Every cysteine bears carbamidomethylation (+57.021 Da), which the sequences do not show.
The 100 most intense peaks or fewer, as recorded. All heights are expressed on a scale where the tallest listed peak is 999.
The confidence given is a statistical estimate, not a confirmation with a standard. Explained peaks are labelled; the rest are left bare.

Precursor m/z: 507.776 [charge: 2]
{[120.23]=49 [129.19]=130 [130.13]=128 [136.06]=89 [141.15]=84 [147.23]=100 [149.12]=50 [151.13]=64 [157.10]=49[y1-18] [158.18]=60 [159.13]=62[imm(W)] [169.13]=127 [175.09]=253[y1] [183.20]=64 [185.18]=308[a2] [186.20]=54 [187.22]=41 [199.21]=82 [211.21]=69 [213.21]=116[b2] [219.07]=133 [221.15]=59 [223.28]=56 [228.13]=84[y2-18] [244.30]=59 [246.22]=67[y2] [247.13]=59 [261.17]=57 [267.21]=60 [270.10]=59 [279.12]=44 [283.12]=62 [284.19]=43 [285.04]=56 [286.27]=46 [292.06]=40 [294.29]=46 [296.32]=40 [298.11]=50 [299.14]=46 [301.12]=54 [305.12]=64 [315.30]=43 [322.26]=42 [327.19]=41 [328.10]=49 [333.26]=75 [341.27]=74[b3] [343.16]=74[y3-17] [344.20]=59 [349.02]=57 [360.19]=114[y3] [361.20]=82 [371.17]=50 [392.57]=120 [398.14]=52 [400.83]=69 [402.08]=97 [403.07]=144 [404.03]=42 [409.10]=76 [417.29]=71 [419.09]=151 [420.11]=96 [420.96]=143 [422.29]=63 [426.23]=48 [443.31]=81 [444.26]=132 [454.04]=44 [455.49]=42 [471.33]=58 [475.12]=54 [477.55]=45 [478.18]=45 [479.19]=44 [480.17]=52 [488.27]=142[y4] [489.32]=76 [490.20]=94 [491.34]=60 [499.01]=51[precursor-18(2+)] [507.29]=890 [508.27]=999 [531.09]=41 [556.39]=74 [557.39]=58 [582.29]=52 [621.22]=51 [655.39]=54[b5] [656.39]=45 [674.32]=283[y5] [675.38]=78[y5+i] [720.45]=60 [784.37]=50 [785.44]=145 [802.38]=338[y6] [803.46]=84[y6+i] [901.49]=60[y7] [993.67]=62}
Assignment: LVQWQNAR
Conf.: firm
Modifications: none
Chemical formula: C45H71N15O12
Calculated monoisotopic mass: 1013.5407 Da
Bonds covered: 7 of 7
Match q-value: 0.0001
Protein match: KICSTOR complex protein SZT2 (SZT2, Q5T011)

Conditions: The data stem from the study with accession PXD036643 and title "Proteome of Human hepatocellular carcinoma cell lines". The sample was prepared from Homo sapiens. Conditions of this sample: run type: fraction series; strain: HCCLM3; material: cultured cells; health: hepatocellular carcinoma; medium: DMEM with 10% fetal bovine serum; extract: whole-cell lysate tryptic peptides, high-pH reversed-phase fractionated; fraction: 5. Proteins were subjected to digestion with trypsin. MS/MS on Q Exactive HF, fragmentation by HCD. Fragment masses are of low resolution, good to about 0.5 m/z.